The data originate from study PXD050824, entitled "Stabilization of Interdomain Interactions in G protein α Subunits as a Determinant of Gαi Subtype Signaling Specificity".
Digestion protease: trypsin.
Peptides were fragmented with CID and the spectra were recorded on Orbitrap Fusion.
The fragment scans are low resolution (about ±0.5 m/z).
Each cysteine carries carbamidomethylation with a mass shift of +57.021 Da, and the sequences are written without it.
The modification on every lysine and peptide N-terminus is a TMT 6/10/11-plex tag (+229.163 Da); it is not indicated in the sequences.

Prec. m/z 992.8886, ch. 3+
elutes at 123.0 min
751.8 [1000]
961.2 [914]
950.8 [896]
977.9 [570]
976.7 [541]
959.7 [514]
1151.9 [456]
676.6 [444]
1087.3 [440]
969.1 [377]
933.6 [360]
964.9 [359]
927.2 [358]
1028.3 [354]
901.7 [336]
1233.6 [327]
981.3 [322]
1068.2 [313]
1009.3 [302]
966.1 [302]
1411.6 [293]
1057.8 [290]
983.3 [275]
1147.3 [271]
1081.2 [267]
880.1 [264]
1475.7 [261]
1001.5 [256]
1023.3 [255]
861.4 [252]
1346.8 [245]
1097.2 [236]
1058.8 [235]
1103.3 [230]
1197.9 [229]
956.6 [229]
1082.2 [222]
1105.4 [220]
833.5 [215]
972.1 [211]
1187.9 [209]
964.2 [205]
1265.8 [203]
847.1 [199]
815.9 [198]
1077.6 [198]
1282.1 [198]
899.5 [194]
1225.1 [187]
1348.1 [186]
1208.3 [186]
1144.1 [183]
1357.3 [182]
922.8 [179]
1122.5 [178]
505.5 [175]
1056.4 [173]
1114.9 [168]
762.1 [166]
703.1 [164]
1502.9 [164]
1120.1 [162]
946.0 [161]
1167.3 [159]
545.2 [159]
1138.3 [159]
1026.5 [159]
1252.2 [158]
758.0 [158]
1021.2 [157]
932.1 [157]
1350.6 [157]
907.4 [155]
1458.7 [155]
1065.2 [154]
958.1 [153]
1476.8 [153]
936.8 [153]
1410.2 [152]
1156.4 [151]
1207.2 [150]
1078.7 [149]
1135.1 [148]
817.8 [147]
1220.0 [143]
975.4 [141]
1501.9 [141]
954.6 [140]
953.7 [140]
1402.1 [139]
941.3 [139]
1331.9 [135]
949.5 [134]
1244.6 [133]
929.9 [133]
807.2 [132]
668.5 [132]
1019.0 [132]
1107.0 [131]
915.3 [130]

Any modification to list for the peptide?
No, none to report.

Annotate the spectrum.
y6 at 933.6, y9 at 1501.9, y9(2+) at 751.8, y13(2+) at 950.8, b4 at 676.6, b6 at 861.4, b8 at 1077.6, b10 at 1233.6, b11 at 1346.8, b12 at 1475.7, b16(2+) at 1087.3, b8 iso1 at 1078.7, b12 iso1 at 1476.8, y9 iso1 at 1502.9

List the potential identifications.
GEFLGQSEGVIEPNKELSEVK
How sure: fairly confident

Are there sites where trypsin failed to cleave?
Count: 1. Location: after K15.

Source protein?
Golgin-45 (BLZF1, Q9H2G9), residues 107 to 127.

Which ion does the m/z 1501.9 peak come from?
mz=1501.9; ion=y9; description=the last 9 residues (PNKELSEVK), charge 1+

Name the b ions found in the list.
b4, b6, b8, b10, b11, b12 and b16.